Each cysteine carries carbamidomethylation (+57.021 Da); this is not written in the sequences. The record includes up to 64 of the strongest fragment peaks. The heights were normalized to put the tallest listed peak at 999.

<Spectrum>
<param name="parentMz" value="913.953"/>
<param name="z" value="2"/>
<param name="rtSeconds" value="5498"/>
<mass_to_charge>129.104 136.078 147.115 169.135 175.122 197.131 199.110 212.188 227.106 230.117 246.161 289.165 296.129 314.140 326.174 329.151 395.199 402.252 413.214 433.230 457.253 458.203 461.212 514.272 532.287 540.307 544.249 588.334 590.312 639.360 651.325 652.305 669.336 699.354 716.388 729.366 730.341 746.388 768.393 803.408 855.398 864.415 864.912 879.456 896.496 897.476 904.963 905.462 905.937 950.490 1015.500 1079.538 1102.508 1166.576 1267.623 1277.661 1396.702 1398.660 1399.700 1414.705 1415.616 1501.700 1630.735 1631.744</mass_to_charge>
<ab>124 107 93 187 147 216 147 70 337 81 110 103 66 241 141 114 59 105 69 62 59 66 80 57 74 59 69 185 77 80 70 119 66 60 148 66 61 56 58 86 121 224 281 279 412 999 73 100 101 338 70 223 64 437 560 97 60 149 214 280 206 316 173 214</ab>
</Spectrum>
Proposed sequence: VPESFTSEAYQWLNR
Certainty: secure, 99%
Runners-up: -
Modified residues: none; Intensity explained: 55%; Protein: WD repeat-containing protein 75 (WDR75, Q8IWA0); Residues: 639-653; Protein's organism: Homo sapiens; Neutral mass: 1825.891 Da; Cleavage: one end was not made by the enzyme; Order taken from the database: none
Peak assignments:
175.122  y1
289.165  y2
402.252  y3
588.334  y4
716.388  y5
879.456  y6
950.490  y7
1079.538  y8
1166.576  y9
1267.623  y10
1414.705  y11
1501.700  y12
864.415  y14++
197.131  b2
326.174  b3
413.214  b4
699.354  y5-NH3
1396.702  y11-H2O
855.398  y14-H2O++
395.199  b4-H2O
730.341  b7-H2O
169.135  a2
199.110  int PE-CO
227.106  int PE
296.129  int PES-H2O
314.140  int PES
461.212  int PESF
136.078  imm Y
864.912  y14++ 13C

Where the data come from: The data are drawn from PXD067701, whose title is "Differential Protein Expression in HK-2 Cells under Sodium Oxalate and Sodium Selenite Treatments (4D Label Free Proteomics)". This one is from Homo sapiens. Conditions of this sample: strain: HK-2; material: cells. Enzyme: trypsin. Data were collected with HCD fragmentation on Q Exactive.